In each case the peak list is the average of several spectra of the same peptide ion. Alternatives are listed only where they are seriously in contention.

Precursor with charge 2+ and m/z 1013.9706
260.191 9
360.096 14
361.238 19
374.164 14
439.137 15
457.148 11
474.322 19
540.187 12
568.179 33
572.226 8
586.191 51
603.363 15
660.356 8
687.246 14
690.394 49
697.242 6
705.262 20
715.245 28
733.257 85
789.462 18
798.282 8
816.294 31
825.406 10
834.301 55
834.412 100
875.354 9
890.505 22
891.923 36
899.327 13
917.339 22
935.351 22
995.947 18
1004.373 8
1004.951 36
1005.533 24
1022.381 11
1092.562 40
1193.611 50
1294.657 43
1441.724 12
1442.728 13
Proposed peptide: EDDPEFTTSDTVSELTIK (confidence 99%)
Modified residues: none
Calculated mass: 2025.9266 Da
Matched intensity: 91%
Cleavages seen: 15 of 17
Order not shown by the fragments: E1-D2, I17-K18
Explained peaks:
  834.412 y15 2+
  733.257 b6
  834.301 b7
  586.191 b5
  1193.611 y11
  690.394 y6
  1294.657 y12
  1092.562 y10
  1004.951 p-H2O 2+
  891.923 y16 2+
  568.179 b5-H2O
  816.294 b7-H2O
  715.245 b6-H2O
  1005.533 y9
  890.505 y8
  935.351 b8
  917.339 b8-H2O
  705.262 a6
  361.238 y3
  474.322 y4
  789.462 y7
  439.137 b4-H2O
  603.363 y5
  374.164 int. PEF
  360.096 b3
  1442.728 y13 13C
  1441.724 y13
  457.148 b4
  1022.381 b9
  825.406 y15-H2O 2+
  260.191 y2
  1004.373 b9-H2O

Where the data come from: The sample material stems from Zea mays. Ion dissociation was performed by CID.